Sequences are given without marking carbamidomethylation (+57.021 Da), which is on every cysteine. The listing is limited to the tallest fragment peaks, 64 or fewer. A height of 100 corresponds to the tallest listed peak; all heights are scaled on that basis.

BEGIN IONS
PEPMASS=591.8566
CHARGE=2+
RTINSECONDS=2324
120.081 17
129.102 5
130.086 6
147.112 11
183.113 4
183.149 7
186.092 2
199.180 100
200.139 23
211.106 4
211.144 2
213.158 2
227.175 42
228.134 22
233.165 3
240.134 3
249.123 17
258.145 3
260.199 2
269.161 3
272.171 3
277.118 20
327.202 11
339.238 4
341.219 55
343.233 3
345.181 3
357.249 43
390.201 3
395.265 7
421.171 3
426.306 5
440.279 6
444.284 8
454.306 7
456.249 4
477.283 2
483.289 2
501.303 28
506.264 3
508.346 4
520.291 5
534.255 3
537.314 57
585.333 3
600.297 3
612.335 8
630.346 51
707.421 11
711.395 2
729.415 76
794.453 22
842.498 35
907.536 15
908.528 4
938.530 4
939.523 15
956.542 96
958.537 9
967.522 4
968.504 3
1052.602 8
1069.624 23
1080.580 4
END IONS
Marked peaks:
* 147.112 = y1
* 260.199 = y2
* 357.249 = y3
* 444.284 = y4
* 501.303 = y5
* 630.346 = y6
* 729.415 = y7
* 842.498 = y8
* 956.542 = y9
* 1069.624 = y10
* 227.175 = b2
* 341.219 = b3
* 454.306 = b4
* 129.102 = y1-H2O
* 130.086 = y1-NH3
* 339.238 = y3-H2O
* 483.289 = y5-H2O
* 612.335 = y6-H2O
* 938.530 = y9-H2O
* 939.523 = y9-NH3
* 1052.602 = y10-NH3
* 199.180 = a2
* 426.306 = a4
* 183.149 = int. PI-CO
* 200.139 = int. LN-CO
* 211.144 = int. PI
* 213.158 = int. LV
* 228.134 = int. LN
* 327.202 = int. NLV
* 456.249 = int. NLVE
Rank 1: ILNLVEGSPIK
Confidence: confident, 99%
Monoisotopic mass: 1181.7020 Da
Mass error: -2.8 ppm
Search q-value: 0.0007
Protein match: Bifunctional polymyxin resistance protein ArnA (arnA, Q8XDZ3)
Protein positions: 516-526
Species: Escherichia coli
Peptide ends: one end was not made by the enzyme
Order not fixed by the main ion series: none

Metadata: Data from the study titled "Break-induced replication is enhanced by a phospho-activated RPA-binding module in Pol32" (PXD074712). Organisms in this study: Escherichia coli and Saccharomyces cerevisiae. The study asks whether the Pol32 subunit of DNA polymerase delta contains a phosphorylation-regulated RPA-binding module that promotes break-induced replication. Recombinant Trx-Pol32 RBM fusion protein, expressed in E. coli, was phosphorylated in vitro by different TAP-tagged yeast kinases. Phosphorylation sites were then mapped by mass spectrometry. enzyme=trypsin. Tandem mass spectra were obtained on Orbitrap Exploris 480 by means of HCD fragmentation.